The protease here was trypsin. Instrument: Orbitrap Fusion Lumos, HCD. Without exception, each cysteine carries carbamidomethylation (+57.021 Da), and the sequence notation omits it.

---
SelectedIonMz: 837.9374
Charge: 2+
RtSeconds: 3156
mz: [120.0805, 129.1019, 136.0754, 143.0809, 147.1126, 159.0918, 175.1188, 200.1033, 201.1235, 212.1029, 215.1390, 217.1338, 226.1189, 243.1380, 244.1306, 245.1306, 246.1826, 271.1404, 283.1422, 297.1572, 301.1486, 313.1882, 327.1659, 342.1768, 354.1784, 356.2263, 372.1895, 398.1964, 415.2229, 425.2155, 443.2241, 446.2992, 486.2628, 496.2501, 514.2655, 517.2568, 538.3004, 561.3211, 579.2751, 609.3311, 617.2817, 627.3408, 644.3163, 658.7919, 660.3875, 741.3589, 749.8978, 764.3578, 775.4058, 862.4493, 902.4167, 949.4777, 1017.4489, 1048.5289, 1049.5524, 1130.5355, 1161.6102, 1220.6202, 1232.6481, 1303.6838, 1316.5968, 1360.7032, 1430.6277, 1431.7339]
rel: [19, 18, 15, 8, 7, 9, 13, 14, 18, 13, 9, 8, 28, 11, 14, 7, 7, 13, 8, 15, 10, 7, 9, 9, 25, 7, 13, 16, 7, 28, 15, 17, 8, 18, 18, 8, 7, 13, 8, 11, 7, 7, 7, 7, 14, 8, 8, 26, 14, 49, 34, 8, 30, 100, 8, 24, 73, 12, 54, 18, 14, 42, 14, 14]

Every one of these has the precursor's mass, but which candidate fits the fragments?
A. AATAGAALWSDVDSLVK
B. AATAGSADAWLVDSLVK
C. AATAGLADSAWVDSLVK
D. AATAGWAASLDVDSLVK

Best fit: A

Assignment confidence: 98%
Annotated peaks:
ion	m/z
y9	1048.5289
y10	1161.6102
y11	1232.6481
y8	862.4493
y13	1360.7032
b3-H2O	226.1189
b6-H2O	425.2155
b5-H2O	354.1784
b7-H2O	496.2501
int(SL)	201.1235
y1-H2O	129.1019
y12	1303.6838
b7	514.2655
y4	446.2992
b4-H2O	297.1572
b6	443.2241
y7	775.4058
y6	660.3875
b3	244.1306
b14	1316.5968
y14	1431.7339
int(AGA)	200.1033
y5	561.3211
b5	372.1895
int(AGAA)	271.1404
b8-H2O	609.3311
int(ATAG)	301.1486
imm(W)	159.0918
a7	486.2628
b2	143.0809
y2	246.1826
b8	627.3408
y1	147.1126
int(GAAL)	313.1882